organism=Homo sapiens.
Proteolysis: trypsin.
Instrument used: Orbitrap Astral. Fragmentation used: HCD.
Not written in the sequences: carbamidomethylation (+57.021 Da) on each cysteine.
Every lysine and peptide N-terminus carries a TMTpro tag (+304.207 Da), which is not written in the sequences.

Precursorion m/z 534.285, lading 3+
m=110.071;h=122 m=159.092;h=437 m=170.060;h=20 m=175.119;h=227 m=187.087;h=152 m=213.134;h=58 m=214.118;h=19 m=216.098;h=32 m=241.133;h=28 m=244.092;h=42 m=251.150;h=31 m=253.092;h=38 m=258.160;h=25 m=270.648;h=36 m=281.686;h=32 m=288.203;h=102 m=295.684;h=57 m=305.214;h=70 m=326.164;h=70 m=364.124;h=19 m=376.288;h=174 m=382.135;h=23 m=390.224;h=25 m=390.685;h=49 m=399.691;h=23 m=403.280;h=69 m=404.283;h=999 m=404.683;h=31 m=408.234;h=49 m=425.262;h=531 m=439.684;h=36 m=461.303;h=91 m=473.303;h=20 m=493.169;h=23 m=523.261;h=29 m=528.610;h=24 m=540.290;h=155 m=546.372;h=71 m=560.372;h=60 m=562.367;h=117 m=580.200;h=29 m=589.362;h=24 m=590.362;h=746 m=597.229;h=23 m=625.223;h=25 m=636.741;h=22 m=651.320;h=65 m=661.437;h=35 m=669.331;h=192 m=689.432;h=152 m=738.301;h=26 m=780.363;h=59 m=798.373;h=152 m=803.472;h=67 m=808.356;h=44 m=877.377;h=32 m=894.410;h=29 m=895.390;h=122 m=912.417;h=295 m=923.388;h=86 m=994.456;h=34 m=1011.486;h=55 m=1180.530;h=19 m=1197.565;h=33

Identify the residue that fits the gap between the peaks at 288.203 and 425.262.
The separation is 137.059, consistent with histidine (H) at residue mass 137.059.

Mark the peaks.
ion	m/z
y1	175.12
y2	288.20
y3	425.26
y3++	213.13
y4	540.29
y4++	270.65
y5	669.33
y6	798.37
y6++	399.69
y7	912.42
y8	1011.49
y9	1197.57
b1	404.28
b2	590.36
b3	689.43
b4	803.47
y3-NH3	408.23
y4-NH3	523.26
y5-H2O	651.32
y5-H2O++	326.16
y6-H2O	780.36
y6-H2O++	390.69
y7-H2O	894.41
y7-NH3	895.39
y8-NH3	994.46
y9-NH3	1180.53
a1	376.29
a2	562.37
a3	661.44
parent-NH3+++	528.61
internal-VN	214.12
internal-NE-CO	216.10
internal-NE	244.09
internal-HL	251.15
internal-DH	253.09
internal-EDH-H2O	364.12
internal-EDH	382.14
immonium H	110.07
immonium W	159.09
tag ion	305.21

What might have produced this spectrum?
VWVNEEDHLR
Probability: 99%

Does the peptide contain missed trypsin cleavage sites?
No.

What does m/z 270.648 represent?
Ion: y4++. m/z: 270.648. Corresponds to the last 4 residues (DHLR), charge 2+.

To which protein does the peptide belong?
Creatine kinase B-type (CKB, P12277), residues 227 to 236 (other genes whose proteins hold it: 1).

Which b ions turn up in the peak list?
b1, b2, b3 and b4.